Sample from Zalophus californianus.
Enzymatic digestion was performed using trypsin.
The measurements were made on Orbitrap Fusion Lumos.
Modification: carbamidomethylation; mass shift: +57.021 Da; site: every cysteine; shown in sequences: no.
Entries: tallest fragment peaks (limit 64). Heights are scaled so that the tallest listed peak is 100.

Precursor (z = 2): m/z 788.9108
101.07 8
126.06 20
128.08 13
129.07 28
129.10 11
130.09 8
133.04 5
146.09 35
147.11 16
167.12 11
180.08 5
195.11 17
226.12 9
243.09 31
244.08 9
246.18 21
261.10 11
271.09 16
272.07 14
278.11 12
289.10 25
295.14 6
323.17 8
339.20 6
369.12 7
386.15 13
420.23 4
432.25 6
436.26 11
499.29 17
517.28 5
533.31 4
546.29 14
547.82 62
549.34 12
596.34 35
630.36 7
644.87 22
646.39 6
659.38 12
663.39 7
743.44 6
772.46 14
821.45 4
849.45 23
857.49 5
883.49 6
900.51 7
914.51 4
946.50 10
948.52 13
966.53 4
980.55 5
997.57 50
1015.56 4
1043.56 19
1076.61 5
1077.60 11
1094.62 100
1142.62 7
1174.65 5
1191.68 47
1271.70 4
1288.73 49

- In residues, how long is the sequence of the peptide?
  A total of 14 residues.

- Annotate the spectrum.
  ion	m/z
y1	147.11
y2	246.18
y4	432.25
y5	546.29
y6	659.38
y7	772.46
y8	900.51
y9	997.57
y9++	499.29
y10	1094.62
y10++	547.82
y11	1191.68
y11++	596.34
y12	1288.73
y12++	644.87
b2	289.10
b3	386.15
y1-H2O	129.10
y1-NH3	130.09
y8-NH3	883.49
y9-NH3	980.55
y10-H2O	1076.61
y10-NH3	1077.60
y11-NH3	1174.65
y12-NH3	1271.70
b2-H2O	271.09
b2-NH3	272.07
b3-NH3	369.12
a1	101.07
a2	261.10
internal PP-CO	167.12
internal PP	195.11
internal PQ	226.12
internal PPQ	323.17
internal PQL	339.20
internal PPPQ	420.23
internal PPQL	436.26
internal PPPPQ	517.28
internal PPPQL	533.31
internal PPQLL	549.34
internal PPPPQL	630.36
internal PPQLLN	663.39
imm. C(cam)	133.04

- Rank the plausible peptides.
  1. QCPPPPQLLNGEVK | very strong

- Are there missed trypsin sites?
  Missed sites: 0.

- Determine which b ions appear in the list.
  b2 and b3.